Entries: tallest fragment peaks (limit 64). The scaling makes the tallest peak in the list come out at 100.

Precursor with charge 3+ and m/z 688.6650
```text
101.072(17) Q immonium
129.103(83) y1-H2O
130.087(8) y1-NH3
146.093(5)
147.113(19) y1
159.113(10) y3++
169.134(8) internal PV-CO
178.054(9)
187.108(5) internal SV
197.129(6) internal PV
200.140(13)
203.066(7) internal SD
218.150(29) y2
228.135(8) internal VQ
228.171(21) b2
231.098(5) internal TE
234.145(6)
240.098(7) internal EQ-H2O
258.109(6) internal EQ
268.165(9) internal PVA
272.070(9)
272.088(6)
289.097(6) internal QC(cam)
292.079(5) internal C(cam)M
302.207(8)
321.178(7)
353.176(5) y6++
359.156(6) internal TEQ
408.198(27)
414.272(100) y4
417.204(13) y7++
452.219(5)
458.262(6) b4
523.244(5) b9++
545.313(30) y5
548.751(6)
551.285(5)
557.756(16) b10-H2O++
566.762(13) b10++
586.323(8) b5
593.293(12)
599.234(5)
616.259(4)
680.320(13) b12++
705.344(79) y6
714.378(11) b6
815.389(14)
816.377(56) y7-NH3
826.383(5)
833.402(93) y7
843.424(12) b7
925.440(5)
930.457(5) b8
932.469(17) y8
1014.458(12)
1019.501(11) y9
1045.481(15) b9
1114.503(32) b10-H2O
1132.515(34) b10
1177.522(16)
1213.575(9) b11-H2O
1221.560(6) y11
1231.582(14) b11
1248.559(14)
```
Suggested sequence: VKTEQQESDSVQC(cam)MPVAK
Probability correct: 99%
Also possible: none in contention
PTMs: carbamidomethylation on C13
Molecular formula: C84H142N24O32S2
Calculated mass: 2062.9663 Da
Matched intensity: 82%
Bonds covered: 15 of 17
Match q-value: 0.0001
Protein: Nucleus accumbens-associated protein 1 (NACC1, Q96RE7)
Location: 166-183
Observed mass: 2062.973 Da
Probably co-isolated: KAYGGAYDVMSSK, charge 2, m/z 688.83; its peaks: b2 = 200.140; y2 = 234.145; y3 = 321.178; y4 = 452.219; y5 = 551.285; b9 = 925.440; y10 = 1014.458; y11 = 1177.522; y12 = 1248.559

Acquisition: Sample: Homo sapiens. The sample: strain: NB4; material: cells; extract: neutravidin pulldown of biotinylated proteins; method: BioID, label-free DDA, Q Exactive HF-X. Proteins were proteolysed with trypsin. Method used for fragmentation: HCD.